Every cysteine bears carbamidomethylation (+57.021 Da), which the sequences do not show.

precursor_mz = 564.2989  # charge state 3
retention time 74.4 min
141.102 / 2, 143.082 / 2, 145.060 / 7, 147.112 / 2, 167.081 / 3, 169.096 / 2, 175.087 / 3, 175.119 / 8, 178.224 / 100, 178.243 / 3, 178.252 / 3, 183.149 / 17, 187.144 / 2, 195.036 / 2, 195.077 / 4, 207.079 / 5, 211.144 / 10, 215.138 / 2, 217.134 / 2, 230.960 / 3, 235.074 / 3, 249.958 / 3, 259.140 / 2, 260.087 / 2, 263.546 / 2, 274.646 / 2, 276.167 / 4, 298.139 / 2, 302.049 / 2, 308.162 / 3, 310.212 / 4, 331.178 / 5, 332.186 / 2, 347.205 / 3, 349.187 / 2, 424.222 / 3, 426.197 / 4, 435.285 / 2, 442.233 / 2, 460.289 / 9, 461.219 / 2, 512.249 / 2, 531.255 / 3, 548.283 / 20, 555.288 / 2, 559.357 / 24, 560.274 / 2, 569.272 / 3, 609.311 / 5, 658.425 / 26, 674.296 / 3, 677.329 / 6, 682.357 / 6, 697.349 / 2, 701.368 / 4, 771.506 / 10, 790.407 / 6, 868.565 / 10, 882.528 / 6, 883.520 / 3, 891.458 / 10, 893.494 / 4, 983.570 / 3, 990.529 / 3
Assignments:
175.119 y1
259.140 b2-NH3
274.646 y4++
276.167 b2
442.233 b8-H2O++
531.255 y4-NH3
548.283 y4
555.288 b5-H2O
677.329 y5
701.368 b6
790.407 y6
891.458 y7
990.529 y8
Candidate sequences:
1. FKPAEQVTLEPFER (very high, 99%)
PTMs: none
Molecular formula: C78H119N19O23
Mass error: +1.3 ppm
Cleavages seen: 7 of 13
Observed mass: 1689.875 Da
Termini: one end was not made by the enzyme
Stretches of unproven order: F1-K2, P3-Q6, P11-E13

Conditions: Organism(s): Arabidopsis thaliana. Co-immunoprecipitation of epitope-tagged ASF1 from young inflorescences; urea digestion with Lys-C and trypsin; C18 desalting; 140 min nano-LC gradient on an in-house ReproSil C18 column; Orbitrap Fusion/Lumos MS/MS. Conditions of this sample: strain: Col-0; method: IP-MS, 140 min gradient, Orbitrap. The digest was prepared with trypsin. Note that fragmentation was by HCD.